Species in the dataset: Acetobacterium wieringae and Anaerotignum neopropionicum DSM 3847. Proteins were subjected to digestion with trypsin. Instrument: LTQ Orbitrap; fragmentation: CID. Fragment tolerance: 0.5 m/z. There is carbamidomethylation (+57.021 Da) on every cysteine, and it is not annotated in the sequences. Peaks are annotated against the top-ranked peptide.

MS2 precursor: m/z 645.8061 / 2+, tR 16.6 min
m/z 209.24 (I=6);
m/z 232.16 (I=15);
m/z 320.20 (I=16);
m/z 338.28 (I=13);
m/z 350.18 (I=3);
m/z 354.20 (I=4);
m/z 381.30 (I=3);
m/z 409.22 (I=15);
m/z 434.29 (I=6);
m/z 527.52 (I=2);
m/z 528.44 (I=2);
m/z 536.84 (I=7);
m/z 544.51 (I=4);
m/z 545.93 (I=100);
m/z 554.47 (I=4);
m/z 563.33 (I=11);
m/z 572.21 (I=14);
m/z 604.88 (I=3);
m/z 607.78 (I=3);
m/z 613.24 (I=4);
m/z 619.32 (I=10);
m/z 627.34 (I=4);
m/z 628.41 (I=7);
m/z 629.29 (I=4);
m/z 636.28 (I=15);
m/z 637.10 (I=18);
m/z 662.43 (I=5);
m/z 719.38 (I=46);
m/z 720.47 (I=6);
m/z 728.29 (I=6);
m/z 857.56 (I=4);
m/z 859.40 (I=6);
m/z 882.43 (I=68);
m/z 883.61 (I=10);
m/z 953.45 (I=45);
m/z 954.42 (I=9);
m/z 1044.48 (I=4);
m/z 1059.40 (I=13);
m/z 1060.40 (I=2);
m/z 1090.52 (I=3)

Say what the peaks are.
545.93 -> y(10)++, 882.43 -> y(8), 719.38 -> y(7), 953.45 -> y(9), 637.10 -> prec-H2O++, 320.20 -> b(3)-H2O, 409.22 -> b(4), 232.16 -> y(2), 572.21 -> b(5), 338.28 -> b(3), 1059.40 -> b(10), 563.33 -> y(5), 883.61 -> y(8) 13C, 954.42 -> y(9) 13C, 720.47 -> y(7) 13C, 434.29 -> y(4), 728.29 -> b(7), 662.43 -> y(6), 857.56 -> b(8), 544.51 -> a(5), 554.47 -> b(5)-H2O, 1090.52 -> y(10), 381.30 -> a(4), 1060.40 -> b(10) 13C

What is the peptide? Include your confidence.
SIHAYGVESDGR
Certainty: 0.99